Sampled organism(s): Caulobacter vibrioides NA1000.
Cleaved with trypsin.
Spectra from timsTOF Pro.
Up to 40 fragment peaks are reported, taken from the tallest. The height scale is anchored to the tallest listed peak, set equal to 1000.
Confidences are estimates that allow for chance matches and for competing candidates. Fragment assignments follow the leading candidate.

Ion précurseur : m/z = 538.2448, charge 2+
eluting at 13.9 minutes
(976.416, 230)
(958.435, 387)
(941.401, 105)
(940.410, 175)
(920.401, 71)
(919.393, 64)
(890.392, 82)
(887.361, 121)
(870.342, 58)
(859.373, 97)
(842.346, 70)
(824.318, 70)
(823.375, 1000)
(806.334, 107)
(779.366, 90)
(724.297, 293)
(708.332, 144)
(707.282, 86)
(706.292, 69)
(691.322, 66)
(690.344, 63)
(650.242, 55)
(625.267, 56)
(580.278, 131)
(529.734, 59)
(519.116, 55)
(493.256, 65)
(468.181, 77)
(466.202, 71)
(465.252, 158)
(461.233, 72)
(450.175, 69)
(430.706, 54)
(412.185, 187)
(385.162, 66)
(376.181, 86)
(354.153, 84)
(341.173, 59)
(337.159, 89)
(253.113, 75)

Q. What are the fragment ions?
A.
m/z 412.19: b8++
m/z 493.26: b5
m/z 529.73: precursor-NH3++
m/z 580.28: b6
m/z 690.34: b7-H2O
m/z 691.32: b7-NH3
m/z 708.33: b7
m/z 806.33: b8-NH3
m/z 823.38: b8
m/z 919.39: y8
m/z 920.40: y8 iso1
m/z 976.42: y9

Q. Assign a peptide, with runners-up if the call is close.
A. VGAQHSQDYA - very strong, 99%

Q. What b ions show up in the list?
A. b5, b6, b7 and b8.

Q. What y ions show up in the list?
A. y8 and y9.

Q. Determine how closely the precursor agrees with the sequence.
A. Referenced to the computed m/z of 538.2438, the error is +1.9 ppm.

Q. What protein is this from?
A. Pyruvate dehydrogenase E1 component subunit beta (CCNA_01800, A0A0H3C950), residues 249 to 258.